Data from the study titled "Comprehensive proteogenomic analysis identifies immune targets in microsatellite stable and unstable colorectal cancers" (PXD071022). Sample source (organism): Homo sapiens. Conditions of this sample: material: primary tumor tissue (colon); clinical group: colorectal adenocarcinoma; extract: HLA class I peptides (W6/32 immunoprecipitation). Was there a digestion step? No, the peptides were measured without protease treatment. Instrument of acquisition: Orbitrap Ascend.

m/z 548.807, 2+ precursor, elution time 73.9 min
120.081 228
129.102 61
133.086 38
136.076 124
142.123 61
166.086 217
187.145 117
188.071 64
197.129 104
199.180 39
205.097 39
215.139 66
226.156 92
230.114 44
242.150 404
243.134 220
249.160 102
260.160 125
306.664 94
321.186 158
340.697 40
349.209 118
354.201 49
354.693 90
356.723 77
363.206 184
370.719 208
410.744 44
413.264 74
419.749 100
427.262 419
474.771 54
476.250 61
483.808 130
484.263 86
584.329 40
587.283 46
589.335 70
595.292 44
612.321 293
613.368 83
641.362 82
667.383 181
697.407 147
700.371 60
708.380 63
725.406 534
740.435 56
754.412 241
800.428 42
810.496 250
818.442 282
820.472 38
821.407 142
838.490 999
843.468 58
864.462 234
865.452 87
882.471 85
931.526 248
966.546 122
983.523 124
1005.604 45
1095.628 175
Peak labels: y(1) (166.086); y(5) (667.383); y(6) (754.412); y(7) (882.471); y(8) (983.523); b(2) (215.139); b(7) (818.442); b(8) (931.526); y(7)-18 (864.462); y(7)-17 (865.452); b(2)-18 (197.129); b(7)-18 (800.428); a(2) (187.145); SPKY internal (476.250); imm. F (120.081); imm. Y (136.076)
Leading candidate: ITQSPKYLF (99%)
PTMs: none | Elemental formula: C53H81N11O14 | Share of listed intensity explained: 27% | Bonds covered: 6 of 8 | Precursor neutral mass: 1095.599 Da | Order not shown by the fragments: P5-Y7